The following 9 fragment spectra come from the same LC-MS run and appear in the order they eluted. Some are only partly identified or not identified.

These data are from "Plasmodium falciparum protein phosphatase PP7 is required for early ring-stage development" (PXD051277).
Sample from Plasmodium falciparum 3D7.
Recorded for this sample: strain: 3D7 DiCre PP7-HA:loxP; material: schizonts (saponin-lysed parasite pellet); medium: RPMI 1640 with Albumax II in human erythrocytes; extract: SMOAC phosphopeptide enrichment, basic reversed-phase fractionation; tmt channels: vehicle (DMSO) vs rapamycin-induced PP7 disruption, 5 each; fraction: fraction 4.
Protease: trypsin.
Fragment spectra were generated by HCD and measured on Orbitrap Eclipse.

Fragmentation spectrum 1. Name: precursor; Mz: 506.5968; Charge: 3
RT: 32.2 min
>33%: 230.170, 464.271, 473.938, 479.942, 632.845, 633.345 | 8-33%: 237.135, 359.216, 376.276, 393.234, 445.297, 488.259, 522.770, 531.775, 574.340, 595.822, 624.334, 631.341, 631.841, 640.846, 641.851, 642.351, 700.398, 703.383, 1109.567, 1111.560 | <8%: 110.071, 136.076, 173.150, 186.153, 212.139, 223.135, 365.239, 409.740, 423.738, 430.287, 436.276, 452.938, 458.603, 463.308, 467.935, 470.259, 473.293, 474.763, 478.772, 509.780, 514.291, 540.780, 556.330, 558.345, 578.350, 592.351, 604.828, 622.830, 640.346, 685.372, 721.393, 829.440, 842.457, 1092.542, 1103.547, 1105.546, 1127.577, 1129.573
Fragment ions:
136.08 → immonium Y
230.17 → intact tag
359.22 → b4++
365.24 → a1
376.28 → y1
393.23 → b1
423.74 → b5++
436.28 → a2
445.30 → y2-H3PO4
464.27 → b2
473.94 → precursor-H3PO4+++
478.77 → y6-H3PO4++
488.26 → b6++
514.29 → y7-H3PO4++
522.77 → b7-H3PO4++
574.34 → y3-H3PO4
700.40 → b4-NH3
703.38 → y4-H3PO4
829.44 → b5-NH3
Possible identities:
1. (tmt)-YAPREES(ph)K(tmt)	0.99

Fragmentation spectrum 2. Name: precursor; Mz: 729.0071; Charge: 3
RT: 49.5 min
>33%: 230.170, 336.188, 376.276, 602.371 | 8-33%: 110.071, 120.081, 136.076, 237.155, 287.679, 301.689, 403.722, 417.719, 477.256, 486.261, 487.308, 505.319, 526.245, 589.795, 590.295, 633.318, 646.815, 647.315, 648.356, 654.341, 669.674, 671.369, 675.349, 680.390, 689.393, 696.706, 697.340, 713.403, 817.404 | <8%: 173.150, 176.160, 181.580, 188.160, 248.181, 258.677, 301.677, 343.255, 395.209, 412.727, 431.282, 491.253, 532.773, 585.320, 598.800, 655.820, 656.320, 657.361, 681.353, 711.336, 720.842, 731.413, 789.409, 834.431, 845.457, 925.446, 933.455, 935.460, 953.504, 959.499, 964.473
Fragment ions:
120.08 → immonium F
136.08 → immonium Y
230.17 → intact tag
237.16 → b2++
301.68 → b3++
301.69 → y3++
336.19 → b4-H3PO4++
376.28 → y1
417.72 → b5-H3PO4++
487.31 → y2-H2O
491.25 → b6-H3PO4++
505.32 → y2
585.32 → b3-NH3
602.37 → y3
671.37 → b4-H3PO4
713.40 → y4-H2O
731.41 → y4
834.43 → b5-H3PO4
845.46 → y5
959.50 → y6
Possible identities:
1. (tmt)-SRES(ph)YFM(ox)NNEPEK(tmt)	0.99

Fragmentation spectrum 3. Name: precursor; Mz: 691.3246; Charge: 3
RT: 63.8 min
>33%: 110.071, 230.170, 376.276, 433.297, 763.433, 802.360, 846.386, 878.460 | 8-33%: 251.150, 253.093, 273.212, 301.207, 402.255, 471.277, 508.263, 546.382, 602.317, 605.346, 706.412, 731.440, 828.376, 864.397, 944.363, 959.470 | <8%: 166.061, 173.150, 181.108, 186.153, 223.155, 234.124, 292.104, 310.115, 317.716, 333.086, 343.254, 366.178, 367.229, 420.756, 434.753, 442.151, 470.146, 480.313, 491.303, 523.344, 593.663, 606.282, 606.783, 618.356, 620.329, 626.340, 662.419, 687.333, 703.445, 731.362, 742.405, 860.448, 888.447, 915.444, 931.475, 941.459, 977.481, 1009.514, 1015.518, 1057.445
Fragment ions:
110.07 → immonium H
223.16 → internal IH-CO
230.17 → intact tag
251.15 → internal IH
253.09 → internal HD
273.21 → a1
301.21 → b1
310.12 → internal HDG
333.09 → internal DGC(cam)
366.18 → internal DIH
376.28 → y1
402.26 → b2
433.30 → y2
470.15 → internal HDGC(cam)
471.28 → b3-H3PO4
508.26 → y7++
546.38 → y3
602.32 → b4-H3PO4
606.28 → b9-H3PO4++
606.78 → b9-H3PO4++ isotope
706.41 → y4
731.36 → b5-H3PO4
763.43 → y5
846.39 → b6-H3PO4
860.45 → y6-H2O
878.46 → y6
944.36 → b6
959.47 → b7-H3PO4
1015.52 → y7
1057.45 → b7
Possible identities:
1. (tmt)-ATS(ph)MEDIHDGC(cam)IGK(tmt)	0.98

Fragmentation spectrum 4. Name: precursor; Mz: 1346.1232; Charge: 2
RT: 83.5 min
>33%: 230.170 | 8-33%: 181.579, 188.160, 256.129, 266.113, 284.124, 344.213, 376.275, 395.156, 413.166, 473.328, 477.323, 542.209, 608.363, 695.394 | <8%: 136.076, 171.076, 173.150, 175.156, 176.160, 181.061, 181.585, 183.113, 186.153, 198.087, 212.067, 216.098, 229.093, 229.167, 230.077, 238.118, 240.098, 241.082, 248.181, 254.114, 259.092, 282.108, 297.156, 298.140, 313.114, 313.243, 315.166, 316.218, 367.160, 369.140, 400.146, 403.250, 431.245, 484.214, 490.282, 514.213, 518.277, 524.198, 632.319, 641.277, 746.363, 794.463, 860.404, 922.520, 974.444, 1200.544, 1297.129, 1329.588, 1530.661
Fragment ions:
230.17 → intact tag
284.12 → b3-H3PO4
297.16 → internal VSQ-H2O
315.17 → internal VSQ
376.28 → y1
413.17 → b4-H3PO4
477.32 → y2
542.21 → b5-H3PO4
608.36 → y3
641.28 → b6-H3PO4
695.39 → y4
794.46 → y5
922.52 → y6
1297.13 → precursor-H3PO4++
Possible identities:
1. (ac)-AST(ph)EEVSQERSENSIQVSMTK(tmt)	0.60
2. (ac)-AS(ph)TEEVSQERSENSIQVSMTK(tmt)	0.35
The doubt is over which residue is modified.

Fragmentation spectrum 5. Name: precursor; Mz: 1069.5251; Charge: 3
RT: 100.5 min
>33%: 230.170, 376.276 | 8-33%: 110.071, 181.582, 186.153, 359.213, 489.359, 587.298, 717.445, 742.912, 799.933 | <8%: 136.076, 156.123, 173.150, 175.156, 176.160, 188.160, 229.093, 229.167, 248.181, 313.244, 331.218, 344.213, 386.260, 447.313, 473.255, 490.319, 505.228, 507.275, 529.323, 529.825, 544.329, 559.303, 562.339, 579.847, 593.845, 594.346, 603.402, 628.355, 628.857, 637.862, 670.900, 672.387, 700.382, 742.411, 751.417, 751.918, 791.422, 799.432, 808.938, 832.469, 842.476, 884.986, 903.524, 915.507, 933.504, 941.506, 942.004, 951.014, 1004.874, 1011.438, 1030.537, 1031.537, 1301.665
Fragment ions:
230.17 → intact tag
331.22 → a1
359.21 → b1
376.28 → y1
473.26 → b2
489.36 → y2
529.32 → b5++
529.83 → b5++ isotope
559.30 → a3
587.30 → b3
593.85 → b6++
603.40 → y3
628.36 → b7-H3PO4++
628.86 → b7-H3PO4++ isotope
672.39 → a4
700.38 → b4
717.45 → y4
742.41 → b9-H3PO4++
799.43 → b10-H3PO4++
799.93 → b10-H3PO4++ isotope
832.47 → y5
915.51 → y6-H3PO4
941.51 → b13-H3PO4++
942.00 → b13-H3PO4++ isotope
1030.54 → y7-H3PO4
1031.54 → y7-H3PO4 isotope
Possible identities:
1. (tmt)-ENNLK(tmt)ES(ph)IDNLGNVDT(ph)DNNIK(tmt)	0.99

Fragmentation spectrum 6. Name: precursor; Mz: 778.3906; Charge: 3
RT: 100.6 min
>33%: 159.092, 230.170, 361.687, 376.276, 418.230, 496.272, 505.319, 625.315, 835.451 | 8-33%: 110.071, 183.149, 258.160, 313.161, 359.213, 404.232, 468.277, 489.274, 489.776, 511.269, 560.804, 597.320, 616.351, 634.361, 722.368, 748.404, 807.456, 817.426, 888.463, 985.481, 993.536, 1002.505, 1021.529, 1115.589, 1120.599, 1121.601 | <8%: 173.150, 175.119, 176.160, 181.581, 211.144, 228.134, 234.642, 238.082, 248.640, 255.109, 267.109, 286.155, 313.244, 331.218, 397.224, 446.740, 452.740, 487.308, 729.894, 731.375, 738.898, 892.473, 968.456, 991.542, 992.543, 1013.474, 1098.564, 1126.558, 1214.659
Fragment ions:
110.07 → immonium H
159.09 → immonium W
183.15 → internal PL-CO
211.14 → internal PL
228.13 → internal IN
230.17 → intact tag
248.64 → b2++
258.16 → internal WV-CO
267.11 → internal HE
286.16 → internal WV
313.16 → b3++
331.22 → a1
359.21 → b1
361.69 → b4++
376.28 → y1
397.22 → internal PLW
418.23 → b5++
468.28 → a2
487.31 → y2-H2O
496.27 → b2
505.32 → y2
511.27 → b6++
560.80 → b7++
597.32 → a3
616.35 → y3-H2O
625.32 → b3
634.36 → y3
722.37 → b4
731.38 → y4-NH3
748.40 → y4
807.46 → a5
835.45 → b5
888.46 → y6-H3PO4
993.54 → a6
1002.51 → y7-H3PO4
1021.53 → b6
1115.59 → y8-H3PO4
1120.60 → b7
1121.60 → b7 isotope
1214.66 → y9-H3PO4
Possible identities:
1. (tmt)-EHEPLWVINAS(ph)NEEK(tmt)	0.99

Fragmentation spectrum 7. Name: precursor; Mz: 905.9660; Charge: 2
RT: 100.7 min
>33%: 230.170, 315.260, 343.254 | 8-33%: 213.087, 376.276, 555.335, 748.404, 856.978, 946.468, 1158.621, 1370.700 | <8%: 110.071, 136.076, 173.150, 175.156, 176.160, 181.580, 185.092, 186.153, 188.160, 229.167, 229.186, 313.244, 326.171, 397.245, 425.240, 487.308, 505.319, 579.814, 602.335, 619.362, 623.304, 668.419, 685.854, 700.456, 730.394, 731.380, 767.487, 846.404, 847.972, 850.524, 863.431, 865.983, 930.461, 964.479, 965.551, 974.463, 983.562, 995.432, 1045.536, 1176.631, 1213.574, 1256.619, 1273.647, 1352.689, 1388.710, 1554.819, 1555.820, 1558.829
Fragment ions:
185.09 → internal PD-CO
213.09 → internal PD
230.17 → intact tag
315.26 → a1
326.17 → internal PDL
343.25 → b1
376.28 → y1
425.24 → internal PDLV
487.31 → y2-H2O
505.32 → y2
555.34 → b3
579.81 → y8-H3PO4++
602.34 → y3-NH3
619.36 → y3
668.42 → b4
685.85 → y10-H3PO4++
730.39 → y4-H2O
731.38 → y4-NH3
748.40 → y4
767.49 → b5
846.40 → y5-NH3
850.52 → b6-H3PO4
856.98 → precursor-H3PO4++
863.43 → y5
946.47 → y6-H3PO4
965.55 → b7-H3PO4
1158.62 → y8-H3PO4
1273.65 → y9-H3PO4
1370.70 → y10-H3PO4
Possible identities:
1. (tmt)-IPDLVT(ph)DENEK(tmt)	0.99

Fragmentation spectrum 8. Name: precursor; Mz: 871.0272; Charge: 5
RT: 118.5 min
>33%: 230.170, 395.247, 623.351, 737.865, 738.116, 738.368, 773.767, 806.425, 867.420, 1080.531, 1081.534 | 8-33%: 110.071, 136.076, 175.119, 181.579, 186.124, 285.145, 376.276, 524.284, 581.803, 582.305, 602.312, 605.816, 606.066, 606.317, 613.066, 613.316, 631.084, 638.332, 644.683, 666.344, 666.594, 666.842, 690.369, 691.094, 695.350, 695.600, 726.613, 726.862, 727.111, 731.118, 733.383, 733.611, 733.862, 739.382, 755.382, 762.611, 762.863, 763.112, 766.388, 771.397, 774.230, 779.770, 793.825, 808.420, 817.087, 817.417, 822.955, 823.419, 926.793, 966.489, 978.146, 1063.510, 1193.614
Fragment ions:
110.07 → immonium H
136.08 → immonium Y
175.12 → y1
230.17 → intact tag
395.25 → b3++
524.28 → y4
581.80 → b6++
582.31 → b6++ isotope
623.35 → y5
739.38 → y13++
867.42 → y7
966.49 → y8
1063.51 → y9-NH3
1080.53 → y9
1081.53 → y9 isotope
1193.61 → y10
Possible identities:
1. (tmt)-K(tmt)SDEEDNES(ph)VK(tmt)HENHVNDGNLLNVEDVYSVR	0.85

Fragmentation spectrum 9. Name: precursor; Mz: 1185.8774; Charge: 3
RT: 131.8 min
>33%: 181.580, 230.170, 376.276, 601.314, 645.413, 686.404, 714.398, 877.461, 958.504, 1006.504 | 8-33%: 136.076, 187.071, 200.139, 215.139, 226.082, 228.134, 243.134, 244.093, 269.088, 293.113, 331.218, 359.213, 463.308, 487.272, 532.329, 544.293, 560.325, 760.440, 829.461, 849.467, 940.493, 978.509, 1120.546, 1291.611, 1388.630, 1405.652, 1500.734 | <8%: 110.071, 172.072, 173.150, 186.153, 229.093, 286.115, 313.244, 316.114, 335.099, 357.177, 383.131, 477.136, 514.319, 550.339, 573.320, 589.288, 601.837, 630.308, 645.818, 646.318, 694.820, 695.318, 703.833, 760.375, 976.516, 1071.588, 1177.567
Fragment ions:
136.08 → immonium Y
172.07 → internal NG
187.07 → internal GE
200.14 → internal NI-CO
215.14 → internal IE-CO
226.08 → internal EN-H2O
228.13 → internal NI
229.09 → internal NN
230.17 → intact tag
243.13 → internal IE
244.09 → internal EN
286.12 → internal NGN
293.11 → internal YE
316.11 → internal GEE
331.22 → a1
357.18 → internal NIE
359.21 → b1
376.28 → y1
463.31 → y2
487.27 → b2
532.33 → y3-H3PO4
544.29 → b3
573.32 → a4
601.31 → b4
630.31 → y3
645.41 → y4-H3PO4
686.40 → a5
714.40 → b5
760.44 → y5-H3PO4
849.47 → a6
877.46 → b6
978.51 → a7
1006.50 → b7
1120.55 → b8
1177.57 → b9
1291.61 → b10
1388.63 → b11-NH3
1405.65 → b11
1500.73 → b12-H2O
Possible identities:
1. (tmt)-EQGGLYENGNNIEIVGEENIES(ph)DIS(ph)SK(tmt)	0.98